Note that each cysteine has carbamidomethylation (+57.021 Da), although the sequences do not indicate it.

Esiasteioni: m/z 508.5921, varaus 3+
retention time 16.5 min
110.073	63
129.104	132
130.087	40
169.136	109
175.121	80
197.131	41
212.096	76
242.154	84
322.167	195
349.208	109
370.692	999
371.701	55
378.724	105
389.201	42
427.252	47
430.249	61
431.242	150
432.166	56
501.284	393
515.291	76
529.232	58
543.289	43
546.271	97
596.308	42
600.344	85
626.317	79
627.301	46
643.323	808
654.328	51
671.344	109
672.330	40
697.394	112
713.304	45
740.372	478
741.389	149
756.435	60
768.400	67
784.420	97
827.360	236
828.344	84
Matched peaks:
501.284 y5
827.360 b7
697.394 y7
349.208 y7²⁺
600.344 y6
242.154 internal VAA
175.121 y1
430.249 y4
529.232 b4
432.166 b3
713.304 b6
Candidate peptides:
1. CRDPPSNPVAASPR: very high, 99%
Modified residues: only the fixed ones | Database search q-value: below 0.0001 | Organism: Homo sapiens | Residues the ladder does not order: C1-D3, P5-S6, A11-P13

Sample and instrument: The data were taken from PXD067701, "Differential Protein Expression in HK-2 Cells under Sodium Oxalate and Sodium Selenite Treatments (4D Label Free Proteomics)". Taxonomy: Homo sapiens. Experimental condition: strain: HK-2; material: cells. Protease used: trypsin. The spectra come from Q Exactive, and fragmentation was by HCD.